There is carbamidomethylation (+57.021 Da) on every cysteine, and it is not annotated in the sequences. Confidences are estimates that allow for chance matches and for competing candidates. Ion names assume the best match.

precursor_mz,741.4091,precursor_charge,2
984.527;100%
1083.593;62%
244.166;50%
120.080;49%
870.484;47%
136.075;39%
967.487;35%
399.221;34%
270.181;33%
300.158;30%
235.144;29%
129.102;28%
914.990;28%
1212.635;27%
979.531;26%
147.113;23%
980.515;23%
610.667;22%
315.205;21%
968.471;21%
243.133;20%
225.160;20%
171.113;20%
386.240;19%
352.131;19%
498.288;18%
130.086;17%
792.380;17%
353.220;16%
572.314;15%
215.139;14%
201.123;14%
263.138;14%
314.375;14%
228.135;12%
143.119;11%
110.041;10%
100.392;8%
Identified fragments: 147.113 y1+, 244.166 y2+, 315.205 y3+, 386.240 y4+, 572.314 y5+, 870.484 y8+, 984.527 y9+, 1083.593 y10+, 1212.635 y11+, 270.181 b3+, 399.221 b4+, 498.288 b5+, 130.086 y1-NH3+, 967.487 y9-NH3+, 129.102 a2+, 143.119 int. GL-CO, 171.113 int. GL, 215.139 int. LE-CO, 243.133 int. LE
Best hit: VGLEVNGQLWAAPK - 99%
Mods: none
Matched intensity: 59%
From protein: non-specific serine/threonine protein kinase (ROP33, S8GP43)
Position in protein: 509-522
Protein's organism: Toxoplasma gondii
Neutral mass: 1480.804 Da

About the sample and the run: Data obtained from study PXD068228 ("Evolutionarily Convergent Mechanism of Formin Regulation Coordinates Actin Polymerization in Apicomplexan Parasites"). The sample was taken from Toxoplasma gondii ME49. Protein cleavage by trypsin. Source instrument: Orbitrap Eclipse.